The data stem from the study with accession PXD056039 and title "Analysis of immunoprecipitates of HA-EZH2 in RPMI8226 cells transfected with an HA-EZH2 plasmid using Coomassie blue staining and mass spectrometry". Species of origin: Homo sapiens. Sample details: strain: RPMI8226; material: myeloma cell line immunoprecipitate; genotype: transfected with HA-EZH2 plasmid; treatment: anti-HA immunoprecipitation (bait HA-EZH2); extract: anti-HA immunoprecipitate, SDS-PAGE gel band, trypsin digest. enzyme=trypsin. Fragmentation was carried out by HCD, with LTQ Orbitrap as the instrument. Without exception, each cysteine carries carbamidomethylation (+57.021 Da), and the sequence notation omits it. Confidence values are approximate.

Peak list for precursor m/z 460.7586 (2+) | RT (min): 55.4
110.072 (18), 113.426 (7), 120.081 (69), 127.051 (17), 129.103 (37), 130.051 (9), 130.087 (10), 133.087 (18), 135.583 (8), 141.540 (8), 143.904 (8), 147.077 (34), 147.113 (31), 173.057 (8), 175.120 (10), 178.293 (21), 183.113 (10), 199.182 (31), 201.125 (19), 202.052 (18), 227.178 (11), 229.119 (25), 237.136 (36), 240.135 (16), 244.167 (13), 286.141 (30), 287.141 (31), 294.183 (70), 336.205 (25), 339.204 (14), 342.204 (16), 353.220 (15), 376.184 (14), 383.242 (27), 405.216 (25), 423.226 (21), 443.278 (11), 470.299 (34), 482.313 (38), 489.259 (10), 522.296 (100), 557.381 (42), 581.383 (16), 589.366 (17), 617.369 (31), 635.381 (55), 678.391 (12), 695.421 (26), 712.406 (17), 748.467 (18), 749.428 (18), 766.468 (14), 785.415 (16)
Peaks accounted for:
147.113 y1
294.183 y2
423.226 y3
522.296 y4
635.381 y5
748.467 y6
173.057 b2
286.141 b3
129.103 y1-H2O
130.087 y1-NH3
405.216 y3-H2O
617.369 y5-H2O
342.204 internal-DLI
120.081 immonium F
Peptide matches:
1) GDLIVEFK: 0.99
Molecular formula: C43H69N9O13; Theoretical neutral mass: 919.5015 Da; Matched intensity: 42%; Protein's organism: Homo sapiens; Order not shown by the fragments: G1-D2
Apparently also in the isolation window: KLDLFANVVHVK, charge 3, m/z 461.61; its peaks: y3 383.242, b4 470.299, y4 482.313, y5 581.383, y6 695.421